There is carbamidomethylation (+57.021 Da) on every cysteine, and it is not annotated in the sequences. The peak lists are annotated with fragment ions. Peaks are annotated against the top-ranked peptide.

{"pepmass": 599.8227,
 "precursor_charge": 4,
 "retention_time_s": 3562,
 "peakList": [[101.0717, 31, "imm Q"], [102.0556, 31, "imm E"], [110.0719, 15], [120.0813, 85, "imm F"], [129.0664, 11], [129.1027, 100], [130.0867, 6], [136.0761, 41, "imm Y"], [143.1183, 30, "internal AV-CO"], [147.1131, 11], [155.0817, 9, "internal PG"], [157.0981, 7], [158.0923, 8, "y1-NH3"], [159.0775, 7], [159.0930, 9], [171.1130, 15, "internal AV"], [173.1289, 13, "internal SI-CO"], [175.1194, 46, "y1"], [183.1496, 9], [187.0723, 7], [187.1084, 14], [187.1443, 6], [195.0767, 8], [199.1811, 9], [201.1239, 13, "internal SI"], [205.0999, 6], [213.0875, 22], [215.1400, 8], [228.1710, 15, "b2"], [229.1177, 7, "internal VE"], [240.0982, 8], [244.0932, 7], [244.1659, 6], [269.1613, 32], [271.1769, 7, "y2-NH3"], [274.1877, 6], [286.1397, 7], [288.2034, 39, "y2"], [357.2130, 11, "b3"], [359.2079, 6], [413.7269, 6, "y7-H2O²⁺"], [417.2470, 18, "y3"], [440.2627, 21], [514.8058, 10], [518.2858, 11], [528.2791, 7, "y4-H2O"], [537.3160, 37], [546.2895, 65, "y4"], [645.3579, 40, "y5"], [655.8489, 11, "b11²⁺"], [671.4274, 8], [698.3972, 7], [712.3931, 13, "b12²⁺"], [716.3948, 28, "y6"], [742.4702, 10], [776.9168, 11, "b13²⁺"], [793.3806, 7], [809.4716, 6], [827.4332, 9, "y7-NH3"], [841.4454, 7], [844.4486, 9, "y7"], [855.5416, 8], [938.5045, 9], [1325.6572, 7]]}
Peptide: VKEYFVFRPGSIEQAVEEIR [firm, 99%]
Modified residues: none | Calculated mass: 2395.2536 Da | Intensity explained: 57% | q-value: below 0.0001

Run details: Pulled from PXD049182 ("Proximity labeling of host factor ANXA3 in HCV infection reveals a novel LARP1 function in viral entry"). Proteins were proteolysed with trypsin. Peptides were fragmented with HCD and the spectra were recorded on Q Exactive.